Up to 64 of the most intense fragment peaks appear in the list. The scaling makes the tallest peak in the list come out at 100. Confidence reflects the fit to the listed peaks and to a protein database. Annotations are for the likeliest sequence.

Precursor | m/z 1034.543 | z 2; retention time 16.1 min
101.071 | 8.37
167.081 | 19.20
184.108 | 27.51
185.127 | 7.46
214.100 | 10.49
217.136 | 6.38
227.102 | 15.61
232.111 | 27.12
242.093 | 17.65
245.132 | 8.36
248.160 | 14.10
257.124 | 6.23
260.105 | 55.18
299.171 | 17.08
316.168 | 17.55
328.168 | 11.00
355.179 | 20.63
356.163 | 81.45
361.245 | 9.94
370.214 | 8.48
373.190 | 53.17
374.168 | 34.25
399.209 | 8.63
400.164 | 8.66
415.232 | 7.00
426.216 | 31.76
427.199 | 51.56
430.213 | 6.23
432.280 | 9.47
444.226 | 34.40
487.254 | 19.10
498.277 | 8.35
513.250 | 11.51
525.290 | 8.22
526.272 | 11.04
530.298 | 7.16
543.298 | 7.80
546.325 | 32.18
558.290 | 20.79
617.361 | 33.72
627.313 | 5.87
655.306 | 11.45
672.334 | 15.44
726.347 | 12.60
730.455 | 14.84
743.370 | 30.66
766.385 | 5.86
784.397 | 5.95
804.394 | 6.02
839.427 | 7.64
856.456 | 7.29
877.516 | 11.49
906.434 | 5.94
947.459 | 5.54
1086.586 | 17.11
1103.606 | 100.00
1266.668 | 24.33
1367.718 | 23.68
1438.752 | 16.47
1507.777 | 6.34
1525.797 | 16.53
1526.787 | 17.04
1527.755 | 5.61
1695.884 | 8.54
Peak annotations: 248.160 -> y2 | 361.245 -> y3 | 432.280 -> y4 | 546.325 -> y5 | 617.361 -> y6 | 730.455 -> y7 | 877.516 -> y8 | 1103.606 -> y10 | 1266.668 -> y11 | 1367.718 -> y12 | 1438.752 -> y13 | 1525.797 -> y14 | 1695.884 -> y16 | 260.105 -> b2 | 373.190 -> b3 | 444.226 -> b4 | 543.298 -> b5 | 1086.586 -> y10-NH3 | 1507.777 -> y14-H2O | 242.093 -> b2-H2O | 355.179 -> b3-H2O | 356.163 -> b3-NH3 | 426.216 -> b4-H2O | 427.199 -> b4-NH3 | 525.290 -> b5-H2O | 526.272 -> b5-NH3 | 784.397 -> b8-H2O | 947.459 -> b9-H2O | 101.071 -> a1 | 232.111 -> a2 | 185.127 -> internal LA | 217.136 -> internal ML-CO | 227.102 -> internal PE | 245.132 -> internal ML | 257.124 -> internal ANA | 299.171 -> internal LAN | 316.168 -> internal MLA | 374.168 -> internal PEF | 487.254 -> internal PEFL | 558.290 -> internal PEFLA | 672.334 -> internal PEFLAN
What it could be:
1) QMLAVSATYPEFLANALTK, near certain
Calculated monoisotopic mass: 2067.0711 Da
Bonds covered: 15 of 18
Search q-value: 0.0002
Precursor neutral mass: 2067.071 Da

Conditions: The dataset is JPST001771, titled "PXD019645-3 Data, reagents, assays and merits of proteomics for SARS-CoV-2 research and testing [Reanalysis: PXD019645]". The protease used was trypsin. Tandem mass spectra were obtained on Orbitrap Fusion Lumos.